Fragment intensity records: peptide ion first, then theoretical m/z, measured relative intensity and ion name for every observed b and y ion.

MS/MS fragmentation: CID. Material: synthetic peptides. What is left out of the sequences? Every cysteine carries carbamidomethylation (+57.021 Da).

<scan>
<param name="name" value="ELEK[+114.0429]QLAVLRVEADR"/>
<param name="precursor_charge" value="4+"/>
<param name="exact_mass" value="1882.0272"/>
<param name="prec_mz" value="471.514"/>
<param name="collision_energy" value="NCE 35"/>
<m_z>175.119 243.134 319.854 343.533 371.690 372.177 373.201 381.228 423.914 428.232 429.743 432.254 463.751 465.277 479.277 504.627 514.796 547.641 571.338 589.294 614.314 635.367</m_z>
<intensity>1 1 3 5 3 1 3 8 2 2 20 3 1 4 50 7 100 6 19 1 2 2</intensity>
<annotation>"y1" "b2" "y8^3" "y9^3" "b5^2" "b3" "y6^2" "y10^3" "y11^3" "b6^2" "y7^2" "b10^3" "b7^2" "b11^3" "y8^2" "y12^3" "y9^2" "y13^3" "y10^2" "y5" "b4" "y11^2"</annotation>
</scan>

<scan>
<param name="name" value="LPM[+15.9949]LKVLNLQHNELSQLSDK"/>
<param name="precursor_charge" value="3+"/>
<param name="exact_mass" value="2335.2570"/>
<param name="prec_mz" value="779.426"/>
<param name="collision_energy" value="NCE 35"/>
<m_z>262.140 300.183 339.177 349.172 358.180 395.719 406.259 460.240 462.256 463.281 471.264 517.262 519.823 583.852 585.791 590.314 599.359 649.820 652.381 677.346 698.427 706.362 709.403 763.384 790.430 811.511 819.926 830.466 869.460 873.982 919.473 925.554 933.508 938.011 990.050 994.554 1033.516 1038.070 1038.638 1063.567 1095.583 1112.094 1166.697 1170.575 1298.634 1303.755 1411.718</m_z>
<intensity>6 6 6 11 17 6 4 4 17 2 15 4 13 13 68 17 19 17 30 45 23 49 55 40 26 21 30 26 60 100 30 15 45 13 40 19 45 17 45 36 28 11 15 36 13 9 11</intensity>
<annotation>"y2" "b5^2" "y6^2" "y3" "b3" "y7^2" "b7^2" "y8^2" "y4" "b8^2" "b4" "y9^2" "b9^2" "b10^2" "y10^2" "y5" "b5" "y11^2" "b11^2" "y6" "b6" "y12^2" "b12^2" "y13^2" "y7" "b7" "y14^2" "b14^2" "y15^2" "b15^2" "y8" "b8" "y16^2" "b16^2" "y17^2" "b17^2" "y9" "b18^2" "b9" "y18^2" "b19^2" "y19^2" "b10" "y10" "y11" "b11" "y12"</annotation>
</scan>

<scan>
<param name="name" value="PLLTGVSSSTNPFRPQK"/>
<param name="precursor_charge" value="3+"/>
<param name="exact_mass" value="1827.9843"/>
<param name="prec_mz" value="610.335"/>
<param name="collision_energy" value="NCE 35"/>
<m_z>211.144 324.228 372.224 386.727 425.276 443.748 482.297 494.272 528.325 537.788 581.366 624.820 668.398 674.354 675.394 702.865 729.391 753.389 755.430 772.446 777.917 809.931 841.947 842.462 866.473 886.489 943.509 1057.552</m_z>
<intensity>9 5 3 5 3 5 3 2 7 5 14 8 3 9 6 30 8 41 3 14 2 100 16 20 32 6 6 1</intensity>
<annotation>"b2" "b3" "y3" "y6^2" "b4" "y7^2" "b5" "y8^2" "y4" "y9^2" "b6" "y11^2" "b7" "y12^2" "y5" "y13^2" "b14^2" "y14^2" "b8" "y6" "b15^2" "y15^2" "b16^2" "b9" "y16^2" "y7" "b10" "b11"</annotation>
</scan>

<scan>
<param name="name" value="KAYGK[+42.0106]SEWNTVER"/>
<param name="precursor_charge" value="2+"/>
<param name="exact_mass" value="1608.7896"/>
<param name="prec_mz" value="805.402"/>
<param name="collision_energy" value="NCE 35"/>
<m_z>304.162 363.203 402.704 403.230 420.224 504.278 590.330 595.794 604.291 618.321 624.304 677.362 705.836 741.355 933.442 992.484 1020.474 1106.526 1190.580 1207.574 1247.601 1306.643 1410.665 1435.685 1481.702</m_z>
<intensity>6 6 2 7 3 13 20 4 2 23 2 8 16 13 27 11 100 8 16 5 53 7 38 14 29</intensity>
<annotation>"y2" "b3" "y6^2" "y3" "b4" "y4" "b5" "y9^2" "b10^2" "y5" "y10^2" "b6" "y11^2" "y12^2" "y7" "b8" "y8" "b9" "y9" "b10" "y10" "b11" "y11" "b12" "y12"</annotation>
</scan>

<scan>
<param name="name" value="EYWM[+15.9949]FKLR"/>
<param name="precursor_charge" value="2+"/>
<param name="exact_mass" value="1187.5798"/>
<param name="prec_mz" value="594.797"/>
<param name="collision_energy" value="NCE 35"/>
<m_z>175.119 288.203 293.113 355.705 416.298 448.744 479.193 530.276 563.366 626.228 710.402 773.296 896.481 1014.475</m_z>
<intensity>2 7 2 2 10 28 2 22 100 1 8 1 9 4</intensity>
<annotation>"y1" "y2" "b2" "y5^2" "y3" "y6^2" "b3" "y7^2" "y4" "b4" "y5" "b5" "y6" "b7"</annotation>
</scan>

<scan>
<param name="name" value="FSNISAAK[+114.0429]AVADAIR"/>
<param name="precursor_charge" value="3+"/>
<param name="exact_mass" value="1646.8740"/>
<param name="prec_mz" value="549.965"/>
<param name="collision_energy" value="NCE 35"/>
<m_z>175.119 235.108 288.203 322.690 349.151 358.208 359.240 462.235 467.243 474.267 479.277 502.762 514.796 545.304 587.814 593.831 620.304 644.373 645.328 650.373 680.846 691.341 707.394 715.410 737.388 750.910 933.479 957.548 1004.516</m_z>
<intensity>7 11 7 8 12 5 73 28 7 52 27 14 25 45 11 68 12 48 19 14 6 18 100 32 4 31 4 1 9</intensity>
<annotation>"y1" "b2" "y2" "y6^2" "b3" "y7^2" "y3" "b4" "b8^2" "y4" "y8^2" "b9^2" "y9^2" "y5" "b11^2" "y11^2" "b6" "y6" "b12^2" "y12^2" "b13^2" "b7" "y13^2" "y7" "b14^2" "y14^2" "b8" "y8" "b9"</annotation>
</scan>

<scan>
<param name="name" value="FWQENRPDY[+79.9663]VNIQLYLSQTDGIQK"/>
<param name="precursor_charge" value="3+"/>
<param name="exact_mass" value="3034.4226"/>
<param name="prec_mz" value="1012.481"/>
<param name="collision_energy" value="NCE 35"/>
<m_z>331.179 334.155 388.255 445.277 479.730 537.244 560.304 576.798 633.340 658.758 661.352 697.370 705.299 708.293 753.912 765.314 789.410 810.933 821.856 860.467 861.400 876.442 885.885 942.427 958.453 981.982 989.526 1023.959 1039.496 1073.480 1080.501 1088.022 1124.017 1152.589 1188.047 1223.094 1238.570 1265.674 1287.615 1296.084 1316.510 1324.594 1381.136 1393.732 1415.578 1445.166 1506.816 1529.621 1620.859 1642.705 1883.848</m_z>
<intensity>3 3 3 19 3 1 14 2 4 5 30 3 3 6 9 22 26 4 40 2 15 100 40 73 7 4 57 12 3 7 55 1 33 48 26 5 25 22 8 11 5 3 42 15 10 28 2 6 3 9 3</intensity>
<annotation>"y6^2" "b2" "y3" "y4" "b7^2" "b8^2" "y5" "y10^2" "y11^2" "b9^2" "y6" "y12^2" "b5" "b10^2" "y13^2" "b11^2" "y7" "y14^2" "b12^2" "y15^2" "b6" "y8" "b13^2" "b14^2" "b7" "y16^2" "y9" "b15^2" "y17^2" "b8" "b16^2" "y18^2" "b17^2" "y10" "b18^2" "y20^2" "b19^2" "y11" "y21^2" "b20^2" "b9" "b21^2" "b22^2" "y12" "b10" "b23^2" "y13" "b11" "y14" "b12" "b14"</annotation>
</scan>

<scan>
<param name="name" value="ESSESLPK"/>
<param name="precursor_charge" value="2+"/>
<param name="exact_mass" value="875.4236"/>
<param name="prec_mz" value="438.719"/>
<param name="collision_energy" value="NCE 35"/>
<m_z>147.113 217.082 222.644 244.166 287.166 304.114 330.682 357.250 374.198 433.157 444.282 520.189 573.324 633.273 660.356 730.325 747.388</m_z>
<intensity>10 7 2 100 2 3 18 26 4 33 31 2 10 3 11 2 3</intensity>
<annotation>"y1" "b2" "y4^2" "y2" "y5^2" "b3" "y6^2" "y3" "y7^2" "b4" "y4" "b5" "y5" "b6" "y6" "b7" "y7"</annotation>
</scan>

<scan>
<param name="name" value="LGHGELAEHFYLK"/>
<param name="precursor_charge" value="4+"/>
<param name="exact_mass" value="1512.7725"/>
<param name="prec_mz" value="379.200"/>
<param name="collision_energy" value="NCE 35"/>
<m_z>285.668 315.491 340.855 354.197 418.719 423.260 448.563 454.237 456.563 467.570 472.733 494.236 510.779 546.267 570.329 603.811 627.799</m_z>
<intensity>1 5 1 3 2 3 2 12 18 100 3 2 4 1 4 7 5</intensity>
<annotation>"y4^2" "b9^3" "y8^3" "y5^2" "y6^2" "y3" "y11^3" "y7^2" "b12^3" "y12^3" "b9^2" "b5" "y8^2" "b10^2" "y4" "y10^2" "b11^2"</annotation>
</scan>

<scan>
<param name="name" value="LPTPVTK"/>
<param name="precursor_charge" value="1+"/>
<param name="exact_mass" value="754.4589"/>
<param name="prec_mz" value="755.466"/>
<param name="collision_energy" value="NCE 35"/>
<m_z>248.160 312.192 347.229 444.282 508.313 545.329 609.361 642.382</m_z>
<intensity>10 4 3 100 15 21 17 12</intensity>
<annotation>"y2" "b3" "y3" "y4" "b5" "y5" "b6" "y6"</annotation>
</scan>

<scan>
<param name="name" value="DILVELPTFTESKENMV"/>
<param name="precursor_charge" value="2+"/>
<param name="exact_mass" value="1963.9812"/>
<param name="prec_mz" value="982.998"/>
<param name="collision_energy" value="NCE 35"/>
<m_z>342.202 363.170 441.271 542.753 570.313 620.307 641.803 683.397 698.345 707.339 737.395 762.866 780.450 801.917 812.400 836.382 858.938 868.942 881.498 924.458 937.430 1028.566 1084.498 1129.614 1185.546 1258.656 1282.598 1345.689 1395.682 1473.784 1524.725 1602.826 1623.793 1716.869</m_z>
<intensity>7 1 6 3 13 3 3 24 2 6 3 2 3 7 8 9 17 14 2 100 19 5 5 4 4 3 68 4 13 2 10 5 2 4</intensity>
<annotation>"b3" "y3" "b4" "y9^2" "b5" "y5" "y11^2" "b6" "y12^2" "y6" "b13^2" "y13^2" "b7" "b14^2" "y14^2" "y7" "b15^2" "y15^2" "b8" "b16^2" "y8" "b9" "y9" "b10" "y10" "b11" "y11" "b12" "y12" "b13" "y13" "b14" "y14" "b15"</annotation>
</scan>

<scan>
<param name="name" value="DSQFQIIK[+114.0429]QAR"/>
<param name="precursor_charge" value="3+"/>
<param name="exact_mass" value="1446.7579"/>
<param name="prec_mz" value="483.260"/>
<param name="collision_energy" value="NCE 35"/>
<m_z>175.119 203.066 246.156 308.680 331.125 365.222 374.215 421.764 537.783 559.327 601.812 606.252 616.353 623.357 666.873 719.336 729.437 832.420 842.521</m_z>
<intensity>6 6 5 48 4 47 17 24 4 100 1 6 22 32 4 9 3 7 2</intensity>
<annotation>"y1" "b2" "y2" "y4^2" "b3" "y5^2" "y3" "y6^2" "b8^2" "y8^2" "b9^2" "b5" "y4" "y9^2" "y10^2" "b6" "y5" "b7" "y6"</annotation>
</scan>